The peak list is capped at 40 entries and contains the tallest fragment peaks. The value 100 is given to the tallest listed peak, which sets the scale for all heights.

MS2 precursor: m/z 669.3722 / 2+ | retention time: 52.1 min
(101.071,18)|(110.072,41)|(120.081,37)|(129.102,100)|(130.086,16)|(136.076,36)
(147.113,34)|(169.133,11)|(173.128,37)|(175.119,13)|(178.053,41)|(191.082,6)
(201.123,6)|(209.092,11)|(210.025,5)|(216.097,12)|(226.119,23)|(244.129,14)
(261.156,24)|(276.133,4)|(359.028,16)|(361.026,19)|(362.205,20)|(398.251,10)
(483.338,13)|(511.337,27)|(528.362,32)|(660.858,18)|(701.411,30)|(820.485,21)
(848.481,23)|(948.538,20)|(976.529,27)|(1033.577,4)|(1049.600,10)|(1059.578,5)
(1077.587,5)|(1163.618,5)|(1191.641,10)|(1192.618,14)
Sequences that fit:
1. RLGAIW(kyn)FQTNK (good, 90%)
PTMs: oxidation to kynurenine on W6 | Formula: C61H96N18O16 | Calculated monoisotopic mass: 1336.7252 Da | Precursor mass error: +3.5 ppm | Intensity explained: 57% | Backbone bonds with an ion: 7 of 10
Peak labels: y1 (147.113) | y2 (261.156) | y3 (362.205) | b4 (398.251) | b5 (511.337) | b6 (701.411) | b7 (848.481) | b8 (976.529) | b9 (1077.587) | y1-H2O (129.102) | y1-NH3 (130.086) | y2-NH3 (244.129) | y10-H2O (1163.618) | b9-H2O (1059.578) | a5 (483.338) | a7 (820.485) | a8 (948.538) | precursor-NH3²⁺ (660.858) | imm(Q) (101.071) | imm(F) (120.081)

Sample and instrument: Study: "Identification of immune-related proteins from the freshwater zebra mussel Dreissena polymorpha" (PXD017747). Sample from Dreissena polymorpha. The proteins underwent trypsin digestion. The instrument in this experiment was Q Exactive HF.